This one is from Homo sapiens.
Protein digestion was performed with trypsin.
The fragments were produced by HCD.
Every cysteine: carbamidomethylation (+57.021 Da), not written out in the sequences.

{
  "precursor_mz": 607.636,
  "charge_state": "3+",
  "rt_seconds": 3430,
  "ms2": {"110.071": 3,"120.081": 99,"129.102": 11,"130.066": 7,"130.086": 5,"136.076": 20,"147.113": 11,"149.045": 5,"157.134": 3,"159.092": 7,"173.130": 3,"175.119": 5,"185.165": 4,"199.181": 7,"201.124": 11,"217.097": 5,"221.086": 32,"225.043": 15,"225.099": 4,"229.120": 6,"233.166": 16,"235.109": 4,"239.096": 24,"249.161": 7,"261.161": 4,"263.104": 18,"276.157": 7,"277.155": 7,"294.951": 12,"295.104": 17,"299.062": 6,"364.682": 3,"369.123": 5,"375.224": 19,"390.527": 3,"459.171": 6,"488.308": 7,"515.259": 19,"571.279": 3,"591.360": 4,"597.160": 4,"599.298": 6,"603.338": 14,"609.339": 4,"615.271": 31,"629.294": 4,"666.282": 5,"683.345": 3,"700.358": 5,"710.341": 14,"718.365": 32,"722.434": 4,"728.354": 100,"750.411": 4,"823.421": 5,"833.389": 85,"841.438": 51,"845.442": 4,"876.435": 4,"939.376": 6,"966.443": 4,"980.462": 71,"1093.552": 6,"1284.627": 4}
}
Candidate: SHGFWLLFDDDIVEK (99%)
Modifications: none
Intensity explained: 71%
Protein: Ubiquitin carboxyl-terminal hydrolase 46 (USP46, P62068)
Species: Homo sapiens
Order not shown by the fragments: S1-H2, G3-W5
What each peak is:
b(6)+: 728.354
imm(F): 120.081
y(7)+: 833.389
y(8)+: 980.462
b(7)+: 841.438
y(6)+: 718.365
b(5)+: 615.271
y(3)+: 375.224
internal FD: 263.104
internal LF-CO: 233.166
y(5)+: 603.338
b(6)-H2O+: 710.341
y(1)-H2O+: 129.102
internal DI-CO: 201.124
y(1)+: 147.113
y(2)+: 276.157
imm(W): 159.092
y(4)+: 488.308
y(9)+: 1093.552
internal DI: 229.120
internal DDDI: 459.171
y(6)-H2O+: 700.358
b(7)-H2O+: 823.421
y(1)-NH3+: 130.086
internal FD-CO: 235.109
b(2)+: 225.099
internal LF: 261.161
imm(H): 110.071
b(6)++: 364.682